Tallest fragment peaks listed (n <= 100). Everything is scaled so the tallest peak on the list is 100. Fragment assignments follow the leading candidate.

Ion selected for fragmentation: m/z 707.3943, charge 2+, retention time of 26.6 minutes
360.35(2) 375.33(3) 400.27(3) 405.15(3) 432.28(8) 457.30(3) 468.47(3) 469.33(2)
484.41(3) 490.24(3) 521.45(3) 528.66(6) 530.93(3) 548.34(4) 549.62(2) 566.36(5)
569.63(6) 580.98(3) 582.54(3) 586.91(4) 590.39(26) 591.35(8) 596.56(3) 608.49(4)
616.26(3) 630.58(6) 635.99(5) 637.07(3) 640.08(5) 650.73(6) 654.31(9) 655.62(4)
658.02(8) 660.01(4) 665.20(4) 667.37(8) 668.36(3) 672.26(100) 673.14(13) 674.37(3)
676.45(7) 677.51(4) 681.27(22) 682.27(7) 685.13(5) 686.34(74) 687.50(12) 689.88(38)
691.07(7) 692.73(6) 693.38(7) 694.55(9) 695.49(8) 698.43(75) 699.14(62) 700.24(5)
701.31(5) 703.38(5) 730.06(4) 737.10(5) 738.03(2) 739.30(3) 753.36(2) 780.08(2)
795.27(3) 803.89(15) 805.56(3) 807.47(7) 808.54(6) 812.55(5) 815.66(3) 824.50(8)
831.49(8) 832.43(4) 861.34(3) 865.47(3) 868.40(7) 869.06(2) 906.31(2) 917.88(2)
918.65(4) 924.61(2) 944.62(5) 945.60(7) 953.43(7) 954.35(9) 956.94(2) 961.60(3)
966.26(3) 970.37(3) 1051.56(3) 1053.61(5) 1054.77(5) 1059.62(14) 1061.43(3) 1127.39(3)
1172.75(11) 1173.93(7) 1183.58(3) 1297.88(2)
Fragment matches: 375.33 y3 | 432.28 y4 | 566.36 b5-NH3 | 590.39 y6 | 591.35 y6 isotope | 693.38 b6-H2O | 694.55 b6-NH3 | 698.43 precursor-H2O++ | 703.38 y7 | 807.47 b7-NH3 | 824.50 b7 | 831.49 y8 | 832.43 y8 isotope | 945.60 y9 | 1059.62 y10 | 1172.75 y11 | 1173.93 y11 isotope
Possible peptides: {"QIINNQLGTGSLR": "firm"}
Theoretical neutral mass: 1412.7736 Da
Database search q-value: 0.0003
Taxon: Eubacterium limosum
Measured neutral mass: 1412.774 Da
Residues the ladder does not order: Q1-I2, G8-T9, S11-R13

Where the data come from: Sample organism: Eubacterium limosum. Experimental condition: strain: ATCC 8486; genome: CP019962.1; material: cells; treatment: gamma-butyrobetaine as growth substrate; dose: 50 mM; medium: defined anaerobic low salt medium. The protease here was trypsin. Spectrometer: Orbitrap Fusion. Low-resolution MS/MS; allow 0.5 m/z on fragment masses.